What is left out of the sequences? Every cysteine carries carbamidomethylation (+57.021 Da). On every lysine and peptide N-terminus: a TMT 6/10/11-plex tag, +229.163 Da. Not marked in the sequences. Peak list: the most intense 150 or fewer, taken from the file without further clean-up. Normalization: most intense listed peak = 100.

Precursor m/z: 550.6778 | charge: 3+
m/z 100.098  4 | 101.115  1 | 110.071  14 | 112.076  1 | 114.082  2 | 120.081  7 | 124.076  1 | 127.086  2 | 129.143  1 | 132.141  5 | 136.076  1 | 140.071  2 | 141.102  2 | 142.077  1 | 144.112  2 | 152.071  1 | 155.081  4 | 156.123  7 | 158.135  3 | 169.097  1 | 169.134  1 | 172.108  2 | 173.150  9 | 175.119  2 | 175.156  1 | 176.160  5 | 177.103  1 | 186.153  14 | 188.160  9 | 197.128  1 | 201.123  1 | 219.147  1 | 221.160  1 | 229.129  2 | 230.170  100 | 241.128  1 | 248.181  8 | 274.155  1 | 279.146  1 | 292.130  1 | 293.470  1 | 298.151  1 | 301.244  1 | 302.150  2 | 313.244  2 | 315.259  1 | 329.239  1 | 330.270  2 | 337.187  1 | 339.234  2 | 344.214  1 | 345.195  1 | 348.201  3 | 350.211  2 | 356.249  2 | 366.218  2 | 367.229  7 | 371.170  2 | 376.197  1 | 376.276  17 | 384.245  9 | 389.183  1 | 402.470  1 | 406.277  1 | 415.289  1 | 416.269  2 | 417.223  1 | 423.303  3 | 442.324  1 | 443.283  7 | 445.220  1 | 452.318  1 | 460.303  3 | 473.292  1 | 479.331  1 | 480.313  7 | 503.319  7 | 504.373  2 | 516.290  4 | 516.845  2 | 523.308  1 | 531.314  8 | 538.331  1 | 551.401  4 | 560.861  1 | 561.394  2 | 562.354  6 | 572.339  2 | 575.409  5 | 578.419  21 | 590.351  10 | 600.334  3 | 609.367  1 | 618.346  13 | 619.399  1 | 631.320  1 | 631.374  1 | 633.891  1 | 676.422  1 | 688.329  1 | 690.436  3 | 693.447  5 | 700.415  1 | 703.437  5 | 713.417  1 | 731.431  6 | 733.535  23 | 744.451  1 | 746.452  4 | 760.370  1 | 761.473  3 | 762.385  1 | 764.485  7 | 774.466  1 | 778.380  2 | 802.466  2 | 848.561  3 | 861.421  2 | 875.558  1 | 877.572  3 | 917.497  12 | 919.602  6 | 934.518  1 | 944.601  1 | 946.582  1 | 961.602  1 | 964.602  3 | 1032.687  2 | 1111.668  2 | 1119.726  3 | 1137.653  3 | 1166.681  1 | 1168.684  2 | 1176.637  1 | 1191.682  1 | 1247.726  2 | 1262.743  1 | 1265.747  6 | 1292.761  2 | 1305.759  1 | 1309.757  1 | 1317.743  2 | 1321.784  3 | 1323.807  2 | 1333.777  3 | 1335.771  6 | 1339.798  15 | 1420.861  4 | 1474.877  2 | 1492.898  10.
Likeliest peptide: PGFSIADKK [99%]
Mods: only the fixed ones
Error: -0.3 ppm
Intensity explained: 42%
Bonds covered: 8 of 8
From protein: Large ribosomal subunit protein uL5 (RPL11, P62913)
Position in protein: 137-145
Species: Homo sapiens
Residues the ladder does not order: none
Ion assignments:
mz,ion
376.276,y1 +K
733.535,y2 +K
848.561,y3 +D
919.602,y4 +A
460.303,y4²⁺
1032.687,y5 +I
516.845,y5²⁺
1119.726,y6 +S
633.891,y7²⁺ +F
1323.807,y8 +G
384.245,b2 +PG
531.314,b3 +F
618.346,b4 +S
731.431,b5 +I
802.466,b6 +A
917.497,b7 +D
416.269,y3-NH3²⁺
600.334,b4-H2O
713.417,b5-H2O
356.249,a2
503.319,a3
590.351,a4
703.437,a5
292.130,internal-GFS
120.081,Imm-F
230.170,cleaved tag
129.143,reporter

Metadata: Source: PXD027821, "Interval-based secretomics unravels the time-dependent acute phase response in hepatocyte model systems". Species sampled: Homo sapiens. Sample details: material: secretome (cell culture supernatant). The digest was prepared with trypsin. Mass spectrometer used: Q Exactive.